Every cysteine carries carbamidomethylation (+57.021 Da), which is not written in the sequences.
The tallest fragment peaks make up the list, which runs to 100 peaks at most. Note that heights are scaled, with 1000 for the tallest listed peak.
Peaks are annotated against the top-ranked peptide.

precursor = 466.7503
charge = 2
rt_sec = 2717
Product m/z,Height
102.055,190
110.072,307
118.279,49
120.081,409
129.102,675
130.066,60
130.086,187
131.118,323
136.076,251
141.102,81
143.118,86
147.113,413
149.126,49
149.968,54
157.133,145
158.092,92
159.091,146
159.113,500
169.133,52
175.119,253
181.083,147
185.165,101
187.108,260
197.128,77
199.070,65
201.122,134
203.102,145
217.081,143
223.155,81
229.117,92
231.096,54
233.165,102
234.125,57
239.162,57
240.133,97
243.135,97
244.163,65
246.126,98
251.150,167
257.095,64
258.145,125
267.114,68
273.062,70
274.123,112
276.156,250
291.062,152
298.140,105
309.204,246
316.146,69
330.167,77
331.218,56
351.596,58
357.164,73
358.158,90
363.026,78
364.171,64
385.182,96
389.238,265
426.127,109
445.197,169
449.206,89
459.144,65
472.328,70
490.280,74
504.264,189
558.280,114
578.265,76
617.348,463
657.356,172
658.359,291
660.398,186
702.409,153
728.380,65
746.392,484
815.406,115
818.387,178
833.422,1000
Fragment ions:
y(1) +K: 147.113
y(2) +E: 276.156
y(3) +L: 389.238
y(4) +D: 504.264
y(5) +L: 617.348
y(6) +E: 746.392
y(7) +S: 833.422
b(2) +VS: 187.108
b(3) +E: 316.146
y(1)-18: 129.102
y(1)-17: 130.086
y(2)-18: 258.145
y(6)-18: 728.380
y(7)-18: 815.406
b(3)-18: 298.140
a(2): 159.113
int. SEL: 330.167
int. ELD: 358.158
E immonium: 102.055
Best match: VSELDLEK
Reliability: 99%
Molecular formula: C40H69N9O16
Matched intensity: 44%
Bond coverage: 7 of 7
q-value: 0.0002
Order taken from the database: none

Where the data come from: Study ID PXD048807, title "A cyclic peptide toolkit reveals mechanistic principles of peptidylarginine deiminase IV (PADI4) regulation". organism=Mus musculus. Conditions of this sample: strain: E14 mouse embryonic stem cells; material: cell lysate; genotype: stable expression of human PADI4; extract: cyclic peptide pull-down. The sample was digested using trypsin. Which instrument and fragmentation? Q Exactive and HCD.